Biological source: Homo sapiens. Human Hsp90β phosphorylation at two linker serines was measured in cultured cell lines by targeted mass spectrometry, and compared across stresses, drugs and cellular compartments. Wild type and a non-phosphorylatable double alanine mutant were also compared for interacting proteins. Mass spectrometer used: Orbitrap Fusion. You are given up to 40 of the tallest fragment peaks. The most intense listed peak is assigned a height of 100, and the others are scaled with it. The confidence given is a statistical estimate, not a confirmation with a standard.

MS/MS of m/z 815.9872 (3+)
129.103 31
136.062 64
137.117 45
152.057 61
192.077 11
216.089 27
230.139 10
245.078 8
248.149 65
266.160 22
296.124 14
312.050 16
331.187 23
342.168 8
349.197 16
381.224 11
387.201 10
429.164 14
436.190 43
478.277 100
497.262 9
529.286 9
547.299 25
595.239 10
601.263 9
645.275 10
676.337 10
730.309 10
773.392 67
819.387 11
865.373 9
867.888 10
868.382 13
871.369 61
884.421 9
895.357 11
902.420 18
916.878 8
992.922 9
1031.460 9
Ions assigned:
478.28,y4
773.39,y7-H3PO4
248.15,b2-H2O
871.37,y7
137.12,y1-H2O
436.19,y7²⁺
547.30,y5-H3PO4
266.16,b2
349.20,b3-H3PO4
429.16,b3-H2O
381.22,y3
819.39,y14-H3PO4²⁺
387.20,y7-H3PO4²⁺
676.34,y6-H3PO4
645.28,y5
245.08,internal ED
Likeliest peptide: EK[+8.0142]T[+79.9663]PS[+79.9663]PK[+8.0142]EEDEEPES[+79.9663]PPEK[+8.0142] - 99%
Molecular formula: C74[13C]18H147N16[15N]6O48P3 | Precursor error: +0.8 ppm | Share of listed intensity explained: 56% | Source protein: Nuclear ubiquitous casein and cyclin-dependent kinase substrate 1 (NUCKS1, Q9H1E3)